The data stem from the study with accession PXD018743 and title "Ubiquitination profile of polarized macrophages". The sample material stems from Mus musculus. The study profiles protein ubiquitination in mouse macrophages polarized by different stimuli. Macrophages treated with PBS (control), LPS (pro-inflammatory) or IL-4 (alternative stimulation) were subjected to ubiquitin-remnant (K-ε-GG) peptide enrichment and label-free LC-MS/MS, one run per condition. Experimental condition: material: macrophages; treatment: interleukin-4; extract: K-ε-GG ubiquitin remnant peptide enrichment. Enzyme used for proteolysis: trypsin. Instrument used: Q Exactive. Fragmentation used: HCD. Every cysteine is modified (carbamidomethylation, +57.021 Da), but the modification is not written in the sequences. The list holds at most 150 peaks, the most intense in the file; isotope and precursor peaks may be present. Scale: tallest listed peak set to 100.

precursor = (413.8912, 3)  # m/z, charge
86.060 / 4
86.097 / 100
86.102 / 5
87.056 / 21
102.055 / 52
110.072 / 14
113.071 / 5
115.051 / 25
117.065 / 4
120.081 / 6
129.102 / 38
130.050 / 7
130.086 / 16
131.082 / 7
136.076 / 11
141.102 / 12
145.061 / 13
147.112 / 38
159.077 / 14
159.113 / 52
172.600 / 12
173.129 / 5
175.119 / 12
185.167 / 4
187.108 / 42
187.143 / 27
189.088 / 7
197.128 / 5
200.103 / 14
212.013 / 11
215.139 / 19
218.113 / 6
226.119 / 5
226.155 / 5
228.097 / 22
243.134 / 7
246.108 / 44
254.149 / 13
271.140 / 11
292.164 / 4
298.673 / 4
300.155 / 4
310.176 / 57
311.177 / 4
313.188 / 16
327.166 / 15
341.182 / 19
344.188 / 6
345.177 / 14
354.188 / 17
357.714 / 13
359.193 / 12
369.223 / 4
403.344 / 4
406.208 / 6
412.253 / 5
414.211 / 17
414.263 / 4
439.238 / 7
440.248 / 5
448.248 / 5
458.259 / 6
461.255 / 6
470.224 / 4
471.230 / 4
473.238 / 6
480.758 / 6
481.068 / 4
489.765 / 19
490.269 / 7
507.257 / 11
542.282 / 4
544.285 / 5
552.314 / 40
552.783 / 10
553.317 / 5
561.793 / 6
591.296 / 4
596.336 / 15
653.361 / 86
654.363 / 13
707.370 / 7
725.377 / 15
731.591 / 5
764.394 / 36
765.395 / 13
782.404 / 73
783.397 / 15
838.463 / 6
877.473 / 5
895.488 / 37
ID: VSGTLETK(+114.04)YK 99%
Modified residues: a diglycine remnant of ubiquitin on K8 | Chemical formula: C54H90N14O19 | Calculated monoisotopic mass: 1238.6507 Da | Error: +0.9 ppm | Intensity explained: 70% | Bond coverage: 7 of 9 | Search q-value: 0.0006 | Source protein: Non-selective voltage-gated ion channel VDAC2 (Vdac2, Q60930) | Species: Mus musculus | Observed mass: 1238.652 Da
Identified fragments: 86.10 Imm-L/I, 653.36 y4, 782.40 y5, 310.18 y2, 102.06 Imm-E, 159.11 a2, 246.11 int SGT, 187.11 b2, 552.31 y3, 147.11 y1, 129.10 y1-H2O, 895.49 y6, 764.39 y5-H2O, 187.14 int TL-CO, 228.10 int SGT-H2O, 215.14 int TL, 489.77 y7-H2O²⁺, 130.09 y1-NH3, 327.17 b4-H2O, 345.18 b4, 159.08 int GT, 654.36 y4 isotope, 145.06 int SG, 765.40 y5-H2O isotope, 359.19 int SGTL, 507.26 int TK(+114.04)Y, 136.08 Imm-Y, 131.08 int GT-CO, 243.13 int LE, 490.27 y7-H2O²⁺ isotope, 439.24 y6-H2O²⁺, 458.26 b5, 561.79 y9-H2O²⁺, 406.21 int K(+114.04)Y, 473.24 int ETK(+114.04), 226.12 b3-H2O, 197.13 int TL-H2O, 877.47 y6-H2O, 440.25 b5-H2O, 553.32 y3 isotope, 448.25 y6²⁺, 311.18 y2 isotope, 292.16 y2-H2O, 117.07 int SG-CO